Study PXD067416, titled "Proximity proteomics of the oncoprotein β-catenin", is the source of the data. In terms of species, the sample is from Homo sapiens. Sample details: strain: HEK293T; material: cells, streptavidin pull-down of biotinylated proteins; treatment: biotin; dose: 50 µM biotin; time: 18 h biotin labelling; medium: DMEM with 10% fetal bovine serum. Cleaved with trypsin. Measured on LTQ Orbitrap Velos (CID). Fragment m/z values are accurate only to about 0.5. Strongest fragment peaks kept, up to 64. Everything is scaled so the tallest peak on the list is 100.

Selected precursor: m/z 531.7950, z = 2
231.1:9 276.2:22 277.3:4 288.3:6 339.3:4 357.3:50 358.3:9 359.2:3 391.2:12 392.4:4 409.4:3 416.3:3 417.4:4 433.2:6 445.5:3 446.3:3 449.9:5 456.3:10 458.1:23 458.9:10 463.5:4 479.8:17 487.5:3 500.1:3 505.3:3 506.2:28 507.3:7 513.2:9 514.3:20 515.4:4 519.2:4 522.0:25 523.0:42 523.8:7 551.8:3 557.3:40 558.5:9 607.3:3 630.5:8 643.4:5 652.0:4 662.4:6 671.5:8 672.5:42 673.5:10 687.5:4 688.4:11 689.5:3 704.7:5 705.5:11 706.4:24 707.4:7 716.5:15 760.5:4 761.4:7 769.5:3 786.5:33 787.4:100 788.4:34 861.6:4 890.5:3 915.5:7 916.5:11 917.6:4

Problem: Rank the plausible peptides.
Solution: FKDDSLPIK
P(correct): 99%
Other possibilities: none

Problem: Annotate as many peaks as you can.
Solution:
mz,ion
357.3,y(3) +PIK
557.3,y(5) +SL
672.5,y(6) +D
787.4,y(7) +D
915.5,y(8) +K
276.2,b(2) +FK
391.2,b(3) +D
506.2,b(4) +D
706.4,b(6) +SL
916.5,b(8) +PI
339.3,y(3)-H2O
769.5,y(7)-H2O
688.4,b(6)-H2O
523.0,precursor-H2O++
358.3,y(3) M+1
392.4,b(3) M+1
507.3,b(4) M+1
558.5,y(5) M+1
673.5,y(6) M+1
707.4,b(6) M+1
788.4,y(7) M+1
917.6,b(8) M+1

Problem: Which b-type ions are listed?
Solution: b2, b3, b4, b6 and b8.

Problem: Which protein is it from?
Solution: CD2-associated protein (CD2AP, Q9Y5K6), residues 63 to 71.

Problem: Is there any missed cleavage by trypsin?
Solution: 1, namely after K2.